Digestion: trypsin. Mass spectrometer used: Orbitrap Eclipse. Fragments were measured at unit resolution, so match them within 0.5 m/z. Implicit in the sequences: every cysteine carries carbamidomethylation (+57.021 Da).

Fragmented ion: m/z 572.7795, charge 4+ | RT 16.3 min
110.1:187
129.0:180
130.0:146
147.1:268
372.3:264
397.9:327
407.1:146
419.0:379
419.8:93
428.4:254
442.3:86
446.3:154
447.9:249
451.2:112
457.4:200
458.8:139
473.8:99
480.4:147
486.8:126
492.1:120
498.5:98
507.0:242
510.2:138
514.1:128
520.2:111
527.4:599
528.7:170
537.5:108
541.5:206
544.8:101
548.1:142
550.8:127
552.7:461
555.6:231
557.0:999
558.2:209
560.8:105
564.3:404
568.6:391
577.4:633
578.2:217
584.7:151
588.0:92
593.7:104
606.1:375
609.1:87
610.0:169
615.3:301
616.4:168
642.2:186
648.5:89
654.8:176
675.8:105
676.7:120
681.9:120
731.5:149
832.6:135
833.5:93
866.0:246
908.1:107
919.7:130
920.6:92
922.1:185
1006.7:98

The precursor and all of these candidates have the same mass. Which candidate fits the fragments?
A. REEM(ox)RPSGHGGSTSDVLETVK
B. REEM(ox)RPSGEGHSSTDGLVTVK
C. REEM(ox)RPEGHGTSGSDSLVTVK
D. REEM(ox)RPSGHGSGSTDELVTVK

Best fit: B
Compare the matched b and y ions: 8 for A, 20 for B, 11 for C and 10 for D.

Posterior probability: 0.99
Fragment annotation:
110.1 → immonium H
129.0 → a1 or y1-H2O
147.1 → y1
446.3 → y4
544.8 → b9++
564.3 → b10-H2O++
568.6 → precursor-H2O++++
577.4 → b16+++
615.3 → b17+++
731.5 → y7
832.6 → y8
833.5 → y8 isotope
919.7 → y9
920.6 → y9 isotope
922.1 → b17++
1006.7 → y10